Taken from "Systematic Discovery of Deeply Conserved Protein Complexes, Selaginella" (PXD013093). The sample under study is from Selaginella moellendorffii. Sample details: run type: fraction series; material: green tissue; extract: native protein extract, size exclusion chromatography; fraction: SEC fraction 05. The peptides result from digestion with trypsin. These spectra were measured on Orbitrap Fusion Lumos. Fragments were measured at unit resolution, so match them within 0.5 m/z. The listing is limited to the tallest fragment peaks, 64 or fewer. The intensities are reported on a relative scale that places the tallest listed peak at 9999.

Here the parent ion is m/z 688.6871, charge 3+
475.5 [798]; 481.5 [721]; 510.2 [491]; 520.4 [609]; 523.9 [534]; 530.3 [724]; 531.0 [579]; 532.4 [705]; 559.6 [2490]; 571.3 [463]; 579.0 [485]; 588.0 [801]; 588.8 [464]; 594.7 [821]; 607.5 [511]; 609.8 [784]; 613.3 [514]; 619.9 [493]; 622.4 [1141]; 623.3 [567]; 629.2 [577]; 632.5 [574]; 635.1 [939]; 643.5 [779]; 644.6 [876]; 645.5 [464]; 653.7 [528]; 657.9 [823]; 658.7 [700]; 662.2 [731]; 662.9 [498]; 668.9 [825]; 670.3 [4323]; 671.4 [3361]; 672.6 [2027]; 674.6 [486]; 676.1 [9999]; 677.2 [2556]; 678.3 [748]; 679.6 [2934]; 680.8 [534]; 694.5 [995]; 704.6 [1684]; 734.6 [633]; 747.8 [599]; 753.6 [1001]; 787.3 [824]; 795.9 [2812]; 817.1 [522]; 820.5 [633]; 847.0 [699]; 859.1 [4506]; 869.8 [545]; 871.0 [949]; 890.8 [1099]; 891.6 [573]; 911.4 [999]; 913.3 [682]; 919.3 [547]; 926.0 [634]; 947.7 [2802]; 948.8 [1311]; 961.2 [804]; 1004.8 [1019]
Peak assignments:
ion	m/z
y5	607.5
y6 +P	704.6
y8 +DA	890.8
y9 +G	947.7
y10++ +L	531.0
y15++	795.9
b7	820.5
b9 +AL	1004.8
b10++ +L	559.6
b17++	911.4
y9 M+1	948.8
Proposed peptide: GVW[+3.9949]QPFTALLGDAPDTFPK (0.85)
Modifications: oxidation to kynurenine on W3 | Explained intensity: 21% | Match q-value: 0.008 | Measured neutral mass: 2063.039 Da | Order not fixed by the main ion series: G1-Q4, P5-T7, A8-L9, D12-A13, D15-F17, P18-K19